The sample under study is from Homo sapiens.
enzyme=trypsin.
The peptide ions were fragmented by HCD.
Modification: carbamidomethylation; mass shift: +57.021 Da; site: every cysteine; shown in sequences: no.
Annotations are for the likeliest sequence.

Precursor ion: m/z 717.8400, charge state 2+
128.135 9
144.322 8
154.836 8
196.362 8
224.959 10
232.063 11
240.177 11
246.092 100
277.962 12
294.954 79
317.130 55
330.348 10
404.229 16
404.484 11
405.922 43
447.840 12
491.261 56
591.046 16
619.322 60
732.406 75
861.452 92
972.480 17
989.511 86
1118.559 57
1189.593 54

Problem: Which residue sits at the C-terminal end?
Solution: R, arginine.

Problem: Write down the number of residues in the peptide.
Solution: A total of 12 residues.

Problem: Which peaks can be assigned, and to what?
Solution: 404.229 -> y3, 491.261 -> y4, 619.322 -> y5, 732.406 -> y6, 861.452 -> y7, 989.511 -> y8, 1118.559 -> y9, 1189.593 -> y10, 246.092 -> b2, 317.130 -> b3, 972.480 -> y8-NH3

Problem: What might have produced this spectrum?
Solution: MNAEQQ(+0.98)LQSTQR
Match confidence: very high